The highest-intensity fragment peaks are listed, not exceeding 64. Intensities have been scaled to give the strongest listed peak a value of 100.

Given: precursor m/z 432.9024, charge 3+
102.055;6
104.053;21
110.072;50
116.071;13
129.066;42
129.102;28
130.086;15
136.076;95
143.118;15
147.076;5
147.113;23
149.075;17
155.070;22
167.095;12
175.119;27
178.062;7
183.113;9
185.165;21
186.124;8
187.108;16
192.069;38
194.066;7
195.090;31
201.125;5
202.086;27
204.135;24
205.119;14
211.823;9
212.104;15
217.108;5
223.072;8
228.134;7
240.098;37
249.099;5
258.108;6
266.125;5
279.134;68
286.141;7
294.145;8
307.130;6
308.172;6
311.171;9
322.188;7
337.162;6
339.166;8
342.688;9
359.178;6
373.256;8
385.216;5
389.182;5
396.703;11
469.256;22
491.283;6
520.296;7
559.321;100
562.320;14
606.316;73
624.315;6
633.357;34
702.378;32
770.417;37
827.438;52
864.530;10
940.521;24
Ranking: {"EQVIGHAASSLGK": "confident, 99%"}
Formula: C55H93N17O19
Error: +1.5 ppm
Share of listed intensity explained: 32%
Bonds covered: 9 of 12
Protein match: Putative endonuclease MutS2 (mutSB, P94545)
Observed mass: 1295.685 Da
Residues whose order the peaks leave open: E1-Q2, S9-L11
Fragment matches:
  827.438 y9
  110.072 immonium H
  240.098 b2-H2O
  770.417 y8
  633.357 y7
  129.102 y1-H2O
  940.521 y10
  204.135 y2
  147.113 y1
  187.108 y2-NH3
  130.086 y1-NH3
  562.320 y6
  186.124 y2-H2O
  339.166 b3-H2O
  520.296 y11++
  258.108 b2
  102.055 a1
  308.172 internal-IGH
  491.283 y5
  337.162 internal-GHAA
  266.125 internal-GHA

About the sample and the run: Species: Bacillus subtilis subsp. subtilis str. 168. Sample details: strain: 168. The peptides result from digestion with trypsin. The instrument used was Q Exactive.